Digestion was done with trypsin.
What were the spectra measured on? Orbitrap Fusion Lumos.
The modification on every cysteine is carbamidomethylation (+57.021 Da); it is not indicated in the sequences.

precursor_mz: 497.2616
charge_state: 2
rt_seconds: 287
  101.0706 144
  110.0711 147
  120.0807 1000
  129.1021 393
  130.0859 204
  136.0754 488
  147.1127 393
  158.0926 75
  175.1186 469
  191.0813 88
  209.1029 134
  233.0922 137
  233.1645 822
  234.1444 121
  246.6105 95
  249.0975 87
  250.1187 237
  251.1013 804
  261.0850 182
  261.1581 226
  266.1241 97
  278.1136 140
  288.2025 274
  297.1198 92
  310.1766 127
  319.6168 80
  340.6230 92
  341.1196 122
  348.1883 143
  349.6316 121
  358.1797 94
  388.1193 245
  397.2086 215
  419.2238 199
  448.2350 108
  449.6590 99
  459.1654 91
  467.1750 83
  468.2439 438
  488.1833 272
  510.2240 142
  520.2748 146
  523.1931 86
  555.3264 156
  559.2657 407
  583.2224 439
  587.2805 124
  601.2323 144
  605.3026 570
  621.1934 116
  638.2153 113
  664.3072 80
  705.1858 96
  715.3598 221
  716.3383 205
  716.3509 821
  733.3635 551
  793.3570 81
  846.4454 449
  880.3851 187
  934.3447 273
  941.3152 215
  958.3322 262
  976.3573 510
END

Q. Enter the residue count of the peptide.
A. Its length is 8 residues.

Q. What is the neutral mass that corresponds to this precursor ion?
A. Computed: 992.509 Da. Method: (m/z − 1.00728) × 2.

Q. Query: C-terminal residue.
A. It is lysine (K).

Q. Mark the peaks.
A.
147.1127  y1
310.1766  y2
397.2086  y3
468.2439  y4
605.3026  y5
733.3635  y6
846.4454  y7
261.1581  b2
129.1021  y1-H2O
130.0859  y1-NH3
715.3598  y6-H2O
716.3383  y6-NH3
358.1797  y6-H2O++
233.1645  a2
101.0706  immonium Q
110.0711  immonium H
120.0807  immonium F
136.0754  immonium Y

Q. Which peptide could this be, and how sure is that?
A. FLQHASYK (99%)

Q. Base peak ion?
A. The peak at m/z 120.0807 is assigned to immonium F, which represents the immonium ion of phenylalanine.